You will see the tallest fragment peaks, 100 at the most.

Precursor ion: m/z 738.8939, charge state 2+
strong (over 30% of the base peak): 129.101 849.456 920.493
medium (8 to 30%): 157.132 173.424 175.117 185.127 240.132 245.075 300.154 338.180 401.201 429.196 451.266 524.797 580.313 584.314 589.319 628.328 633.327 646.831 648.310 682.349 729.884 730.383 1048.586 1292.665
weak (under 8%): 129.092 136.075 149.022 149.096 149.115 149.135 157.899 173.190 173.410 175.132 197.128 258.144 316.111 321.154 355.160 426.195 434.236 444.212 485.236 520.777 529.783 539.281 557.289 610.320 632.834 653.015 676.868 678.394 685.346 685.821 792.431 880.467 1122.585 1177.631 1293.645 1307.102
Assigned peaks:
175.117	y1
338.180	y2
451.266	y3
678.394	y5
792.431	y6
849.456	y7
920.493	y8
1048.586	y9
524.797	y9++
1177.631	y10
589.319	y10++
1292.665	y11
646.831	y11++
682.349	y12++
185.127	b2
300.154	b3
429.196	b4
557.289	b5
628.328	b6
685.346	b7
321.154	y2-NH3
434.236	y3-NH3
580.313	y10-H2O++
539.281	b5-H2O
610.320	b6-H2O
1122.585	b11-NH3
157.132	a2
401.201	a4
729.884	precursor-H2O++
730.383	precursor-NH3++
240.132	int(EK-H2O)
245.075	int(DE)
258.144	int(EK)
316.111	int(ADE)
136.075	imm Y
Best hit: LADEKAGNNLLYR
Assignment confidence: 99%
Molecular formula: C64H105N19O21; Calculated monoisotopic mass: 1475.7732 Da; Precursor mass error: +0.0 ppm; Precursor neutral mass: 1475.773 Da; Stretches of unproven order: N9-L10

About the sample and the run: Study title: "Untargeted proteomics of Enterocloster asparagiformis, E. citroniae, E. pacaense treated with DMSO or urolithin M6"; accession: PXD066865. Sample details: material: cell lysate; treatment: vehicle (DMSO); time: 4 h. Proteolysis: trypsin. These spectra were measured on Orbitrap Fusion.